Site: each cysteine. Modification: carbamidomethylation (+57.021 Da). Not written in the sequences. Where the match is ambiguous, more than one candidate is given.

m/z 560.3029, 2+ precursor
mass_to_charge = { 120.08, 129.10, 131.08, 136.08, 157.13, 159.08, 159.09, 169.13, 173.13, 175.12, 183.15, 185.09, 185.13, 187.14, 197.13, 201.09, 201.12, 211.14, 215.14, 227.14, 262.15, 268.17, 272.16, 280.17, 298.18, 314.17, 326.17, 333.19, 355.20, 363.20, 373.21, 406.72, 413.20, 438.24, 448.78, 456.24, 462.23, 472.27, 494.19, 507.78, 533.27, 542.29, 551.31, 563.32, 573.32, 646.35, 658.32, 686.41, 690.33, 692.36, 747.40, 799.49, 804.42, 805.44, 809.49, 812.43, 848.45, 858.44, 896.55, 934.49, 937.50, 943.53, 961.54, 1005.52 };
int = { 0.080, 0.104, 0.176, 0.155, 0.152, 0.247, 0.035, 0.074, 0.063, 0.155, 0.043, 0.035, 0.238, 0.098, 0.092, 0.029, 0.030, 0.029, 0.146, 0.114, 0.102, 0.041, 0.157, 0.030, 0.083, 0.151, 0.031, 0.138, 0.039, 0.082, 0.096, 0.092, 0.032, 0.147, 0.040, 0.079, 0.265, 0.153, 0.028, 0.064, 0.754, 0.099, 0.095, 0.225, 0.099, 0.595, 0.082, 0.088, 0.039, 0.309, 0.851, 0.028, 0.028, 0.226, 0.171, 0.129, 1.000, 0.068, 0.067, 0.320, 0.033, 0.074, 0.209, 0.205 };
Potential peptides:
1) SALTTLAEASR, 0.99
Calculated monoisotopic mass: 1118.5932 Da
Precursor error: -1.7 ppm
Backbone bonds with an ion: 9 of 10
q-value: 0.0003
Neutral mass: 1118.591 Da
Fragment annotation:
- 131.08: a_2
- 157.13: AL-CO internal
- 159.08: b_2
- 175.12: y_1
- 185.13: AL internal
- 187.14: LT-CO internal
- 197.13: LT-H2O internal
- 201.09: AE internal
- 215.14: LT internal
- 262.15: y_2
- 272.16: b_3
- 314.17: LAE internal
- 333.19: y_3
- 355.20: b_4-H2O
- 373.21: b_4
- 456.24: b_5-H2O
- 462.23: y_4
- 533.27: y_5
- 646.35: y_6
- 747.40: y_7
- 848.45: y_8
- 943.53: y_9-H2O
- 961.54: y_9

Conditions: Proteins were subjected to digestion with trypsin. For these measurements the instrument was Q Exactive and fragmentation was done by HCD.